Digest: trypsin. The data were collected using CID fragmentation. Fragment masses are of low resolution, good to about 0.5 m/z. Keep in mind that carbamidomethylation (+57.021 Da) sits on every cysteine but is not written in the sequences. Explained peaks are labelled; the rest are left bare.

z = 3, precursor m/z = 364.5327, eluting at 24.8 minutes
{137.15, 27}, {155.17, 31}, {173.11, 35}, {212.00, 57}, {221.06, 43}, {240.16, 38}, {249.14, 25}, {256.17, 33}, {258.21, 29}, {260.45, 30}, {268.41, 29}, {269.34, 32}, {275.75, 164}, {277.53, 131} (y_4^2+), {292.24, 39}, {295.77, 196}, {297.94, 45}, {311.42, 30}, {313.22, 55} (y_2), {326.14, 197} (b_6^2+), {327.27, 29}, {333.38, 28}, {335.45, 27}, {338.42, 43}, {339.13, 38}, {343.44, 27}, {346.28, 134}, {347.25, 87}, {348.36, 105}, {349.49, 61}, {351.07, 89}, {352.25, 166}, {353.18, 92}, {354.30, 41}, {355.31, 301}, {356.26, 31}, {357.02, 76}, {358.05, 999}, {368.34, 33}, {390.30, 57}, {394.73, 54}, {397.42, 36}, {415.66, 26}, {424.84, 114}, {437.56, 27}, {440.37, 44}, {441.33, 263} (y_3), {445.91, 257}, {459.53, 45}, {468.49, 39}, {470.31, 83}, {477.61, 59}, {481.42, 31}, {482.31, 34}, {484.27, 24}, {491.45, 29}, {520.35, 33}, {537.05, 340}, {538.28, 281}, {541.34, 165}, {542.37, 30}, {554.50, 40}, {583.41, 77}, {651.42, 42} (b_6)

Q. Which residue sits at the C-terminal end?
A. That is arginine (R).

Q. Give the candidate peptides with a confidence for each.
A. {"HEASIIQQR(+10)": "highly likely"}